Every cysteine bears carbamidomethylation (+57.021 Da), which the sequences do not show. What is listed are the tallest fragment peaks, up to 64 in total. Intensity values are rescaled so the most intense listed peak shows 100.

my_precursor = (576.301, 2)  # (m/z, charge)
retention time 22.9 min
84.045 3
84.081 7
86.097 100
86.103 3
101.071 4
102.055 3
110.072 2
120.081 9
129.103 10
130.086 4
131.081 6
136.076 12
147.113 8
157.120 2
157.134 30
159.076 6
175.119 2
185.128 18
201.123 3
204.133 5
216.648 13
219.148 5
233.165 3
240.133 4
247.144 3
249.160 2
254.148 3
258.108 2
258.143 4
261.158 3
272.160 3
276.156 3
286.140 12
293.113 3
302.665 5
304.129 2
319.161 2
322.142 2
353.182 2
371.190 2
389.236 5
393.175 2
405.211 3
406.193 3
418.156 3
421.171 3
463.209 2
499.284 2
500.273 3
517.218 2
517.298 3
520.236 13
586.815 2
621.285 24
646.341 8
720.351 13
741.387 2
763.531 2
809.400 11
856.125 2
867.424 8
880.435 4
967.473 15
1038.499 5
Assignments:
147.113,y1
276.156,y2
389.236,y3
517.298,y4
646.341,y5
809.400,y6
405.211,y6²⁺
880.435,y7
967.473,y8
1038.499,y9
185.128,b2
272.160,b3
129.103,y1-H2O
130.086,y1-NH3
258.143,y2-H2O
499.284,y4-H2O
500.273,y4-NH3
254.148,b3-H2O
157.134,a2
131.081,int(AS-CO)
159.076,int(AS)
258.108,int(EQ)
293.113,int(YE)
304.129,int(SAY-H2O)
322.142,int(SAY)
353.182,int(EQL-H2O)
371.190,int(EQL)
393.175,int(ASAY)
421.171,int(YEQ)
84.045,immonium E-H2O
84.081,immonium K-NH3
86.097,immonium L/I
101.071,immonium Q
102.055,immonium E
136.076,immonium Y
Best hit: LASAYEQLEK
Estimated confidence: 0.99
Not ruled out: -
Formula: C51H82N12O18
Calculated mass: 1150.5870 Da
Matched intensity: 66%
Bond coverage: 9 of 9
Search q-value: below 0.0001
Organism: Echinococcus multilocularis
Probably mixed in: GDIFVTGGSDGK, 2+, precursor 576.78. Ions: y2 204.133, b3 286.140, y3 319.161, y4 406.193, y6 520.236, y7 621.285, y8 720.351, y9 867.424

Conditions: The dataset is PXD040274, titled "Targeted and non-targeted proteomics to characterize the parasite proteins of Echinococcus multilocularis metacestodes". Taxon: Echinococcus multilocularis. The sample: material: metacestode vesicle tissue; method: nanoLC C18, Q Exactive, data-dependent label-free. Enzymatic digestion was performed using trypsin. Fragmentation was carried out by HCD.